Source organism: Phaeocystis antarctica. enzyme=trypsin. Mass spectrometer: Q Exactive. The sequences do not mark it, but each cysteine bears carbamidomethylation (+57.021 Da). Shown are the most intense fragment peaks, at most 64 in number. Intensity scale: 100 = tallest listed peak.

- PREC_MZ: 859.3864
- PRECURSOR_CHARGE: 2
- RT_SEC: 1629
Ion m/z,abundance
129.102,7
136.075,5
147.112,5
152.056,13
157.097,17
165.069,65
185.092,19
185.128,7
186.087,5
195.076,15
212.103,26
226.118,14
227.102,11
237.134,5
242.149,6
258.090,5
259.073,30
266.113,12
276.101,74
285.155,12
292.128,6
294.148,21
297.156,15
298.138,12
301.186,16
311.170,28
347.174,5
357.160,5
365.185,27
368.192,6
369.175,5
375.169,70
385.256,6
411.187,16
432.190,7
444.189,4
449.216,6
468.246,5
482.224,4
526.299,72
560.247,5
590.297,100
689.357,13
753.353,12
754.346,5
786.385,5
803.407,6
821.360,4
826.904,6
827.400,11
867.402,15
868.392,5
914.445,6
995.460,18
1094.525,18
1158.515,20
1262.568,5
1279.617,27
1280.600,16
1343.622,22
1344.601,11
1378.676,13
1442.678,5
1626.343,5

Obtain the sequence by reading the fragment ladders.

Precursor record: m/z 859.3864 | charge 2+ | neutral mass 1716.758 Da.

The y ladder begins at 19.018 (water plus a proton) and is read from the C-terminus:
y1 147.112: +128.094 = K
y2 294.148: +147.036 = M(+15.99)
y3 365.185: +71.037 = A
y5 590.297: +225.112 = a gap that could be P + Q
y6 753.353: +163.056 = Y
y7 867.402: +114.049 = N
y8 995.460: +128.058 = Q
y9 1158.515: +163.055 = Y
y? 1442.678: +284.163 = a gap that could be Q + R
From the final y ion to the full peptide (MH+): 275.09 = a gap that could be M(+15.99) + Q

b ions, from the N-terminus, starting at a proton (1.007):
b2 276.101: +275.094 = a gap that could be M(+15.99) + Q
b3 375.169: +99.068 = V
b4 432.190: +57.021 = G
b5 560.247: +128.057 = Q

The steps fix [gap 275.094]VGQYQNY[gap 225.112]AM(ox)K, where a mass stands for residues that they leave open.

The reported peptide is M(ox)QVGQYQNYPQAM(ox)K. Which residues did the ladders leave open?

275.094 = M(ox)Q (calculated 275.094)
225.112 = PQ (calculated 225.111)
The whole peptide comes to 1716.760 Da, against 1716.758 measured.

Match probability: 0.99
Ions assigned: 590.297 y5 | 276.101 b2 | 526.299 y5-64 | 375.169 b3 | 259.073 b2-17 | 311.170 b3-64 | 365.185 y3 | 212.103 b2-64 | 294.148 y2 | 1158.515 y9 | 1094.525 y9-64 | 995.460 y8 | 157.097 internal-VG | 301.186 y3-64 | 867.402 y7 | 297.156 internal-PQA | 226.118 internal-PQ | 1378.676 y12-64 | 689.357 y6-64 | 285.155 internal-QVG | 753.353 y6 | 432.190 b4 | 129.102 y1-18 | 368.192 b4-64 | 803.407 y7-64 | 292.128 internal-QY | 1442.678 y12 | 347.174 a3 | 258.090 b2-18 | 136.075 Imm-Y | 357.160 b3-18 | 560.247 b5 | 147.112 y1 | 186.087 internal-GQ | 444.189 internal-PQAM(ox)